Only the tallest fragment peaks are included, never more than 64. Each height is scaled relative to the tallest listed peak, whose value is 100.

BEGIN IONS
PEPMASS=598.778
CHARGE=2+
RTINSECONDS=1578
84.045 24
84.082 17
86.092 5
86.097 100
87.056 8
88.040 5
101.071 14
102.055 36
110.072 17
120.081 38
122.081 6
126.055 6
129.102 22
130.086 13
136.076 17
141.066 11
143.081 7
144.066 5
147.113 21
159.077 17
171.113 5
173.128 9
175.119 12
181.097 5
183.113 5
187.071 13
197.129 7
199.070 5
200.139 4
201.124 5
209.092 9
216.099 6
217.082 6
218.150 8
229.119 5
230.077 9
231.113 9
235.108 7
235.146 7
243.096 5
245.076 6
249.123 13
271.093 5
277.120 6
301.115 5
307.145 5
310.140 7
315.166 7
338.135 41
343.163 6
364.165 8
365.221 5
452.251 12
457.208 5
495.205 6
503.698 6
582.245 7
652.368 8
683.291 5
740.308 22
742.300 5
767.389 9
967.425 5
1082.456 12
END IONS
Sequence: GENEDSISFAK (99%)
Mods: none; Chemical formula: C50H77N13O21; Theoretical neutral mass: 1195.5357 Da; Matched intensity: 50%; Cleavages seen: 8 of 10; Neutral mass: 1195.541 Da; Residues whose order the peaks leave open: G1-E2, S6-I7
Assigned peaks: 86.10 (imm L/I); 120.08 (imm F); 102.06 (imm E); 84.05 (imm E-H2O); 129.10 (y1-H2O); 147.11 (y1); 159.08 (a2); 84.08 (imm K-NH3); 130.09 (y1-NH3); 187.07 (b2); 452.25 (y4); 767.39 (y7); 218.15 (y2); 87.06 (imm N); 652.37 (y6); 201.12 (y2-NH3); 88.04 (imm D); 365.22 (y3); 301.12 (b3); 200.14 (y2-H2O)

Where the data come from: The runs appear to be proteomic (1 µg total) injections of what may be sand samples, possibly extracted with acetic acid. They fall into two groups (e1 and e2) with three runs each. Apparently 1 µg total protein injected on a Q Exactive with a 12 cm column at room temperature; acetic acid may have been used in extraction. Proteolysis was carried out with trypsin. Fragment ions were generated by HCD.